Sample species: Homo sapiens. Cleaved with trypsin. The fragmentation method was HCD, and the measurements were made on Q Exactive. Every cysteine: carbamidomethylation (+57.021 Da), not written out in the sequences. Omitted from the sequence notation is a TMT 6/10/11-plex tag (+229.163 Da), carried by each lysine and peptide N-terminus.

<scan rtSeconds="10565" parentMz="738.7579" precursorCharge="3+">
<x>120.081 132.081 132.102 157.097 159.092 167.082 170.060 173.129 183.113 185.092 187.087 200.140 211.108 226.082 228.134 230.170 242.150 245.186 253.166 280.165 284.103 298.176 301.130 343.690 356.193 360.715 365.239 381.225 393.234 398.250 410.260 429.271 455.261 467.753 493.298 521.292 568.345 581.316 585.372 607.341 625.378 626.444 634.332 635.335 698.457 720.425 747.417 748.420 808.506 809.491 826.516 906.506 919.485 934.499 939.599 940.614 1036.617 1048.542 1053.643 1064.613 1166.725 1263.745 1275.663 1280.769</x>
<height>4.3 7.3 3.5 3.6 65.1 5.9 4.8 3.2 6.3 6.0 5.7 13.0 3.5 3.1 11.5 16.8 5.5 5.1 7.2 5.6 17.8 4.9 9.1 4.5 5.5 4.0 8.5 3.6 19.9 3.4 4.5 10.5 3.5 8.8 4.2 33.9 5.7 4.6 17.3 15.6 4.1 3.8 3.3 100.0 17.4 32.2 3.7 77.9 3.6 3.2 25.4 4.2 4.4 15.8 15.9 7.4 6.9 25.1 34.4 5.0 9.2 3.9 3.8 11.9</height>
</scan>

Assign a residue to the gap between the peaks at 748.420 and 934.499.
The observed gap, 186.079, agrees with the residue mass of tryptophan (W), 186.079.

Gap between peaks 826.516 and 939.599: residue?
The difference is 113.083, which corresponds to leucine or isoleucine (L/I), residue mass 113.084.

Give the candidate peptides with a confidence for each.
YQNIWNINLQLRPSLI
Confidence in the match: firm

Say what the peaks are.
- 635.335: b3
- 748.420: b4
- 159.092: W immonium
- 1053.643: y9
- 521.292: b2
- 720.425: a4
- 826.516: y7
- 1048.542: b6
- 393.234: b1
- 698.457: y6
- 585.372: y5
- 230.170: tag ion
- 939.599: y8
- 934.499: b5
- 607.341: a3
- 200.140: NI-28 internal
- 1280.769: y11
- 228.134: NI internal
- 429.271: y4
- 1166.725: y10
- 301.130: WN internal
- 365.239: a1
- 1036.617: y9-17
- 185.092: PS internal
- 167.082: PS-18 internal
- 568.345: y5-17
- 280.165: PSL-18 internal
- 356.193: QNI internal
- 242.150: LQ internal
- 245.186: y2
- 298.176: PSL internal
- 906.506: a5
- 493.298: a2
- 1263.745: y11-17
- 1275.663: b8
- 157.097: PS-28 internal
- 808.506: y7-18
- 132.102: y1
- 455.261: NINL internal
- 398.250: QLR internal
- 809.491: y7-17